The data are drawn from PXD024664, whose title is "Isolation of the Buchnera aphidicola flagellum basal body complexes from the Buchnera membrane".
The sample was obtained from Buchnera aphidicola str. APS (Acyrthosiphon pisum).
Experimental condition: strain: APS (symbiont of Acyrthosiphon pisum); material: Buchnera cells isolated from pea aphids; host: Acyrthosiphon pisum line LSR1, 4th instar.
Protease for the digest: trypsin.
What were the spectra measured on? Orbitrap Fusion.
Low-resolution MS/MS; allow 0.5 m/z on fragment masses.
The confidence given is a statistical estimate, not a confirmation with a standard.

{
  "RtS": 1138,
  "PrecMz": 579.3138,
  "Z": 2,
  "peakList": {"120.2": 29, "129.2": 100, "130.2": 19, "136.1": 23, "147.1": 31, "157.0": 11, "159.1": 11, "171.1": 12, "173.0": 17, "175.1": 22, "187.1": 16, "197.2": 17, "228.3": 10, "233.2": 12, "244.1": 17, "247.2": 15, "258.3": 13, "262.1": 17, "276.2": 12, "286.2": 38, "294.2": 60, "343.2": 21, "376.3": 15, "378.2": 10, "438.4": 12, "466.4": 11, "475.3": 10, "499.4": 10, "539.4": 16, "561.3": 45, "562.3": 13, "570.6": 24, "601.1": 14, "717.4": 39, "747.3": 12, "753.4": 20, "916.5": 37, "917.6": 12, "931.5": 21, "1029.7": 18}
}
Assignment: KIYTLYNDK (secure)
Molecular formula: C54H84N12O16
Calculated mass: 1156.6128 Da
Error: +0.2 ppm
Explained intensity: 38%
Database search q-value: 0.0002
Protein: Periplasmic chaperone PpiD (ppiD, P57550)
Precursor neutral mass: 1156.613 Da
Residues the ladder does not order: T4-L5
Matched peaks:
129.2,y1-H2O
916.5,y7
147.1,y1
570.6,precursor-H2O^2
136.1,imm. Y
753.4,y6
1029.7,y8
244.1,y2-H2O
262.1,y2
539.4,y4
376.3,y3
917.6,y7 isotope